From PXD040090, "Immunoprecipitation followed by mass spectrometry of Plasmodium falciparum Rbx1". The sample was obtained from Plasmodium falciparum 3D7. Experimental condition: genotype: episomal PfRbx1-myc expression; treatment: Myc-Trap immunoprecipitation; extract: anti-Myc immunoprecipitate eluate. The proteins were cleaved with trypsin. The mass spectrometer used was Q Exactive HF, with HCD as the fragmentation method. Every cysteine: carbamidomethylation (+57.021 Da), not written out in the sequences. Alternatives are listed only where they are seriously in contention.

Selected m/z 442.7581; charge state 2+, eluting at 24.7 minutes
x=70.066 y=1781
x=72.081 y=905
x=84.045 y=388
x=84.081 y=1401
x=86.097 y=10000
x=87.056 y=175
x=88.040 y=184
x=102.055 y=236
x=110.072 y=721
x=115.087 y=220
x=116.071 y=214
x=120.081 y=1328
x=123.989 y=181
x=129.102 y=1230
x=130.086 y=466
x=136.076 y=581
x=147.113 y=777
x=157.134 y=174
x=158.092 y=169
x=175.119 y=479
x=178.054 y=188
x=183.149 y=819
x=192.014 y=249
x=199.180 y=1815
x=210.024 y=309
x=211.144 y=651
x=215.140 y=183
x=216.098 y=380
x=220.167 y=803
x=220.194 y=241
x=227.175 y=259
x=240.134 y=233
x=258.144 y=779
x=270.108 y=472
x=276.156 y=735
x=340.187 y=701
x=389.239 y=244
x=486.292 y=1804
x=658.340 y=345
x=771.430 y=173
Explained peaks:
- 70.066: Imm-P
- 84.045: Imm-E-H2O
- 84.081: Imm-K-NH3
- 86.097: Imm-L/I
- 88.040: Imm-D
- 102.055: Imm-E
- 129.102: y1-H2O
- 130.086: y1-NH3
- 147.113: y1
- 183.149: PL-CO internal
- 199.180: a2
- 211.144: PL internal
- 227.175: b2
- 258.144: y2-H2O
- 270.108: GDP internal
- 276.156: y2
- 340.187: PLE internal
- 389.239: y3
- 486.292: y4
- 658.340: y6
- 771.430: y7
Sequence: LLGDPLEK
Posterior probability: 99%
Modifications: none | Elemental formula: C40H69N9O13 | Intensity explained: 77% | Bond coverage: 6 of 7 | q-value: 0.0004